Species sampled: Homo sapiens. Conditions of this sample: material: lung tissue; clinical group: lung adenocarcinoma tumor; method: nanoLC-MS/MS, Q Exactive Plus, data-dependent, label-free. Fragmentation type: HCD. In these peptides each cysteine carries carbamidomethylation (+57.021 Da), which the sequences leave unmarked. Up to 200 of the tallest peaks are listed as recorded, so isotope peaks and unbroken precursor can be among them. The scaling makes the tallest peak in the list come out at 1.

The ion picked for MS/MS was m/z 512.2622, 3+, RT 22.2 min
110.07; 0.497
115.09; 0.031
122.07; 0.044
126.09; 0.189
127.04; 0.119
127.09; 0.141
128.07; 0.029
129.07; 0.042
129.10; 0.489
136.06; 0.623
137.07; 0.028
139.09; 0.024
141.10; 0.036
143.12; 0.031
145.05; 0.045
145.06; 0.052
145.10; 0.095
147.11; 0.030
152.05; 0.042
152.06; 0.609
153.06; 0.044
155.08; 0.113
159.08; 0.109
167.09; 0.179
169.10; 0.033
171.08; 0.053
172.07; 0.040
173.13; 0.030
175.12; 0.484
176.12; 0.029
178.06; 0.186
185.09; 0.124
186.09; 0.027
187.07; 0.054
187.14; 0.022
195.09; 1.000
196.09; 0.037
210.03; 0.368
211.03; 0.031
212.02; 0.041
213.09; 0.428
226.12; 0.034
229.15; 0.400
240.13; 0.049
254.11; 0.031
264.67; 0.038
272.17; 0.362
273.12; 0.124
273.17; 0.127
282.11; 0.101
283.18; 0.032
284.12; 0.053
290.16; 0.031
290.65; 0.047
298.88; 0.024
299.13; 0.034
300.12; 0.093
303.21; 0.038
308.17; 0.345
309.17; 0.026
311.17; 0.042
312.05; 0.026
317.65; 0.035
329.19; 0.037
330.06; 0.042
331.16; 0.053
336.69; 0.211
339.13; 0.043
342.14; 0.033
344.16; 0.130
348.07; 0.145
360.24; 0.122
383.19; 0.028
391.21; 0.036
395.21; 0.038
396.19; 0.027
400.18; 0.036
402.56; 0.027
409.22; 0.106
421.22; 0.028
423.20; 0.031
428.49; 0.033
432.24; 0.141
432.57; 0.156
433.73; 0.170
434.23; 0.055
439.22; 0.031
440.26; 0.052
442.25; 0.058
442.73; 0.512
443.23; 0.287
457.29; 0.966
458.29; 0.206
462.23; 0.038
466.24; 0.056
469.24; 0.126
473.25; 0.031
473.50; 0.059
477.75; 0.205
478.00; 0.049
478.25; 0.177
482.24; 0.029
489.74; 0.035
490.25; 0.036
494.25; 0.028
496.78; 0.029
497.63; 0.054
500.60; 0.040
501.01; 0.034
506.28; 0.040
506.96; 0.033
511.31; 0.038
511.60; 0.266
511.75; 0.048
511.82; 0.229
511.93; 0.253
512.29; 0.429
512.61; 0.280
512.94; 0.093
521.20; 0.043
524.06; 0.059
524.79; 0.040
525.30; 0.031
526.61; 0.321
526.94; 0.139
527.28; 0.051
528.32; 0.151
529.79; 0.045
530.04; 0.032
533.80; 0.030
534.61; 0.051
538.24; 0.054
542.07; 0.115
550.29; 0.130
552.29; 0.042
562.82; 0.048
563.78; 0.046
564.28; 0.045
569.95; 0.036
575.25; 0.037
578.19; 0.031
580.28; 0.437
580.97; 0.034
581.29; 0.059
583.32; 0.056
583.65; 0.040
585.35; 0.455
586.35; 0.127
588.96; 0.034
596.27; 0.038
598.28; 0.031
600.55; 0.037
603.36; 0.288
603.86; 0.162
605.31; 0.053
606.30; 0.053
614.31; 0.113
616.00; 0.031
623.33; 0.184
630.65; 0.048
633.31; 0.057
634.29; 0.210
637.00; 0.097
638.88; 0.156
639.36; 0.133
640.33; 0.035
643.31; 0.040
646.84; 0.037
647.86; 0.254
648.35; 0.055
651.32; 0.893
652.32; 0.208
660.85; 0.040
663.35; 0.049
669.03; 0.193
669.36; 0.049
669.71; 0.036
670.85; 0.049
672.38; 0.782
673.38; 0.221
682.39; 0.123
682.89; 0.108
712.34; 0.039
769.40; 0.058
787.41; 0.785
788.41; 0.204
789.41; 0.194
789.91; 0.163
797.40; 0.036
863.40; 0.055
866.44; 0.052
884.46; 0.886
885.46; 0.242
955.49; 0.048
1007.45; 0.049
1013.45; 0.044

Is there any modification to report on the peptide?
No, none to report.

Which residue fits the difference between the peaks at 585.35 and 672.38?
The separation is 87.03, consistent with serine (S) at residue mass 87.03.

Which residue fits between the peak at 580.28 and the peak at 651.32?
The observed gap, 71.04, agrees with the residue mass of alanine (A), 71.04.

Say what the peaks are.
{"175.12": "y1+", "303.21": "y2+", "360.24": "y3+", "457.29": "y4+", "229.15": "y4++", "528.32": "y5+", "264.67": "y5++", "585.35": "y6+", "672.38": "y7+", "336.69": "y7++", "787.41": "y8+", "884.46": "y9+", "442.73": "y9++", "563.78": "y12++", "614.31": "y13++", "670.85": "y14++", "195.09": "b2+", "308.17": "b3+", "409.22": "b4+", "466.24": "b5+", "580.28": "b6+", "290.65": "b6++", "651.32": "b7+", "863.40": "b9+", "1007.45": "b11+", "440.26": "y4-NH3+", "769.40": "y8-H2O+", "866.44": "y9-H2O+", "433.73": "y9-H2O++", "469.24": "y10-H2O++", "290.16": "b3-H2O+", "391.21": "b4-H2O+", "633.31": "b7-H2O+", "634.29": "b7-NH3+", "317.65": "b7-NH3++", "423.20": "b9-H2O++", "167.09": "a2+", "552.29": "a6+", "623.33": "a7+", "127.09": "PG-CO internal", "129.07": "GA internal", "141.10": "AP-CO internal", "145.06": "SG internal", "155.08": "PG internal", "159.08": "TG internal", "169.10": "AP internal", "172.07": "GN internal", "185.09": "PD-CO internal", "186.09": "NA internal", "213.09": "PD internal", "226.12": "GAP internal", "273.12": "TGN internal", "282.11": "PDS-H2O internal", "283.18": "PGK internal", "284.12": "APD internal", "300.12": "PDS internal", "344.16": "TGNA internal", "110.07": "imm H", "176.12": "y1+ M+1", "196.09": "b2+ M+1", "309.17": "b3+ M+1", "434.23": "y9-H2O++ M+1", "443.23": "y9++ M+1", "458.29": "y4+ M+1", "581.29": "b6+ M+1", "586.35": "y6+ M+1", "652.32": "b7+ M+1", "673.38": "y7+ M+1", "788.41": "y8+ M+1", "789.41": "y8+ M+2", "885.46": "y9+ M+1"}

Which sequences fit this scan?
GHITGNAPDSGAPGKR (99%)

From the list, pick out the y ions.
y1, y2, y3, y4, y5, y6, y7, y8, y9, y12, y13 and y14.

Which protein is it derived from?
Brefeldin A-inhibited guanine nucleotide-exchange protein 2 (ARFGEF2, Q9Y6D5), residues 98 to 113.